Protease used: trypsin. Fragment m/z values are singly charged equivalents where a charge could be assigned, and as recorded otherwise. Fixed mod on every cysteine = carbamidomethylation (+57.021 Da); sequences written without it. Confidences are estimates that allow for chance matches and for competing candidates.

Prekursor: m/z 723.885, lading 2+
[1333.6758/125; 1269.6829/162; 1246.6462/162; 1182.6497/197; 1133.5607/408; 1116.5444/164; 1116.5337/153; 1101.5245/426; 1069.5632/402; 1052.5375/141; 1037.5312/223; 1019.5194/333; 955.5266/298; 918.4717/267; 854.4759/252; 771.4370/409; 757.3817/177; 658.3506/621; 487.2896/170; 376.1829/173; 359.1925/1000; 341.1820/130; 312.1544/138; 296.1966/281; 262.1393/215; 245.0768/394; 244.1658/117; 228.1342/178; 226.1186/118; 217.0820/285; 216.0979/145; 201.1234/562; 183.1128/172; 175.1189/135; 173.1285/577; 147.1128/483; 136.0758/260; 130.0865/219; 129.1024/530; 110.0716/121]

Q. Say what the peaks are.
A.
129.1024,y1-H2O
130.0865,y1-NH3
147.1128,y1
173.1285,a2
183.1128,b2-H2O
201.1234,b2
216.0979,int. NT
228.1342,int. LN
262.1393,y2
296.1966,b3-H2O
341.1820,y3-H2O
359.1925,y3
487.2896,y4
658.3506,y6
771.4370,y7
854.4759,y8-CH4SO
918.4717,y8
955.5266,y9-CH4SO
1019.5194,y9
1069.5632,y10-CH4SO
1116.5337,y10-NH3
1133.5607,y10
1182.6497,y11-CH4SO
1246.6462,y11
1269.6829,y12-CH4SO
1333.6758,y12

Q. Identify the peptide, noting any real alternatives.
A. LSLNTM[+15.9949]LGNKPDK
Confidence in the match: 0.99
Runners-up: n/a

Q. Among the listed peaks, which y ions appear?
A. y1, y2, y3, y4, y6, y7, y8, y9, y10, y11 and y12.

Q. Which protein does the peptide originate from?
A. RNA helicase (LOC118275766, A0A9R0DQG3, Spodoptera frugiperda), residues 3 to 15; the same sequence is also encoded elsewhere (other genes: 1).

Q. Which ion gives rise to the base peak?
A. Ion y3 is the peak at m/z 359.1925: the last 3 residues (PDK), charge 1+.

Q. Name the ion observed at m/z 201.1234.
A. Assignment for m/z 201.1234: b2, i.e. the first 2 residues (LS), charge 1+.